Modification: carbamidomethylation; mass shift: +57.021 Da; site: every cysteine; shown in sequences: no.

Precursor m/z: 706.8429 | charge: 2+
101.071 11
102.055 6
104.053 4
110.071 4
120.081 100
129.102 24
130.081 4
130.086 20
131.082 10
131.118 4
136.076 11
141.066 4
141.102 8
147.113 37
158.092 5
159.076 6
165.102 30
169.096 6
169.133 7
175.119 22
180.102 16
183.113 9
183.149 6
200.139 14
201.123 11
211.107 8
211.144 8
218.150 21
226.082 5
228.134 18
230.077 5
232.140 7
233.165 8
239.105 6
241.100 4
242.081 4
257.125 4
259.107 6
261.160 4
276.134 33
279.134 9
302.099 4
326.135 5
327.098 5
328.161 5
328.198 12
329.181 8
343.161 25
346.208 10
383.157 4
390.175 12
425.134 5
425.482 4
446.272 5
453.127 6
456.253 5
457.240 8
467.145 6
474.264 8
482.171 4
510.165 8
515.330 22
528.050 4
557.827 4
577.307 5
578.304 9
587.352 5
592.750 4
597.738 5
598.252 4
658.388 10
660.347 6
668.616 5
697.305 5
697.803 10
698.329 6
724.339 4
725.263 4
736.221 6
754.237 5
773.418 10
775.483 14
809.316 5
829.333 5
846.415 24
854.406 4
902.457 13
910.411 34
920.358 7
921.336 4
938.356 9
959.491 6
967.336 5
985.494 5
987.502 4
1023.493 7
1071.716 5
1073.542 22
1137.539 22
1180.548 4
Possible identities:
1. FQNLGEM[Oxidation]MTLGR, fair
2. FQNLGEMM[Oxidation]TLGR, speculative
The site of the modification is ambiguous.
Assignments, taking the likeliest candidate: {"101.071": "immonium Q", "102.055": "immonium E", "104.053": "immonium M", "120.081": "immonium F", "158.092": "y1-NH3", "175.119": "y1", "232.140": "y2", "259.107": "b2-NH3", "276.134": "b2", "328.198": "y3-NH3", "390.175": "b3", "446.272": "y4", "577.307": "y5", "660.347": "y6-CH4SO", "698.329": "parent-NH3(2+)", "846.415": "y8-CH4SO", "910.411": "y8", "959.491": "y9-CH4SO", "1023.493": "y9", "1073.542": "y10-CH4SO", "1137.539": "y10"}

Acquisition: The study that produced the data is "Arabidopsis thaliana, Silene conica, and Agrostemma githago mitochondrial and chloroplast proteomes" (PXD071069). Sample details: organism: Arabidopsis thaliana; strain: Col-0; material: purified chloroplasts from rosette leaves; time: about 9 weeks after sowing; medium: potting mix, short day (10 h light); extract: PreOmics iST lysis, S-trap tryptic digest. The peptides result from digestion with trypsin. Measured on Q Exactive HF (HCD).